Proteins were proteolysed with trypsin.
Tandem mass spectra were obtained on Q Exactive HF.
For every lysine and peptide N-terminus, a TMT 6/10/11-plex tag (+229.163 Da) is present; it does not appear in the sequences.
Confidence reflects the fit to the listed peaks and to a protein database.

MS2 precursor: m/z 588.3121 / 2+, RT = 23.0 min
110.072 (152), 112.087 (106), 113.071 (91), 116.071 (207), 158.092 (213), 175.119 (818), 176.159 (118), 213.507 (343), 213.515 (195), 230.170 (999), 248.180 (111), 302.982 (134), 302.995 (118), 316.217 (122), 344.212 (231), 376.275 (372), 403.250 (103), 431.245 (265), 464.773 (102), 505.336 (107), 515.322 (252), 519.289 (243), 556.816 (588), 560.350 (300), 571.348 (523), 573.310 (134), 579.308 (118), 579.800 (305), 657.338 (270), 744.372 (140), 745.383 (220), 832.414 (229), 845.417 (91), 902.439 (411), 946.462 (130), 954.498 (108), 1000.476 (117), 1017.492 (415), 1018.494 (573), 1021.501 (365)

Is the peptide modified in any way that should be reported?
No modification to report.

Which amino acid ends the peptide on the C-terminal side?
Arginine, i.e. R.

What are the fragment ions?
Imm-R-NH3 112.087
y1-NH3 158.092
y1 175.119
intact tag 230.170
a1 316.217
b1 344.212
a2 403.250
b2 431.245
y5 519.289
p-H2O^2 579.308
p-NH3^2 579.800
b4 657.338
b5 744.372
y7 745.383
y8 832.414
b6 845.417
b7 902.439

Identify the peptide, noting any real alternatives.
NSPESTGVR, 0.99

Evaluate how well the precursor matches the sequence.
Referenced to the computed m/z of 588.3145, the error is -4.1 ppm.

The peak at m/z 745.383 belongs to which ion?
The signal at m/z 745.383 corresponds to y7, namely the last 7 residues (PESTGVR), charge 1+.

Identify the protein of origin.
Proteasome adapter and scaffold protein ECM29 (ECPAS, A0A3Q2I8J5), residues 1664 to 1672; the same sequence is also encoded elsewhere (other genes: 1).

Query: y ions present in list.
y1, y5, y7 and y8.